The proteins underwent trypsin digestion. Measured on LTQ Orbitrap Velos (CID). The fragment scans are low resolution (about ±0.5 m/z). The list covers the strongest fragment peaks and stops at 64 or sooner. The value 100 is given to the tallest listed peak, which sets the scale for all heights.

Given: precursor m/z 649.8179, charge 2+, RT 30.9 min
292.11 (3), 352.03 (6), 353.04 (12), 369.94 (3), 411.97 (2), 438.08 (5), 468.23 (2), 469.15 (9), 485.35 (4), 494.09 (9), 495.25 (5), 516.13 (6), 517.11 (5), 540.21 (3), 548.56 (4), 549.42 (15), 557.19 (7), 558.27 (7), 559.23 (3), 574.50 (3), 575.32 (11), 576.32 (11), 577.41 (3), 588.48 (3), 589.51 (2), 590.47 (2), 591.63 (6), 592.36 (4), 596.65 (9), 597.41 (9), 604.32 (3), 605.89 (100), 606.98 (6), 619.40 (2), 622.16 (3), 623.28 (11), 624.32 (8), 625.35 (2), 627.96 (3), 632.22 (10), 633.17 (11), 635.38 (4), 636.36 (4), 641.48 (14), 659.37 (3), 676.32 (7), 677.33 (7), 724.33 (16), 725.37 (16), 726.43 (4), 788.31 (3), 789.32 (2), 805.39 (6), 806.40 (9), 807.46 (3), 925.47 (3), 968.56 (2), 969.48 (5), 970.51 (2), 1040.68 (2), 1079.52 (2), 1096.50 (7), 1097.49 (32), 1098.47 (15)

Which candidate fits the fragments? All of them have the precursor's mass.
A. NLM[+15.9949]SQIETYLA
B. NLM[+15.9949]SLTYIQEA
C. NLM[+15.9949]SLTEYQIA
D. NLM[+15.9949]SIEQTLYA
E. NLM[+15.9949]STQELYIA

Option C. Matched b and y fragment ions: 3 for A, 4 for B, 8 for C, 2 for D and 1 for E.

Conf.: 99%
Ions assigned:
494.09  y4+
623.28  y5+
724.33  y6+
575.32  b5+
676.32  b6+
805.39  b7+
968.56  b8+
1096.50  b9+
557.19  b5-H2O+
558.27  b5-NH3+
659.37  b6-NH3+
788.31  b7-NH3+
1079.52  b9-NH3+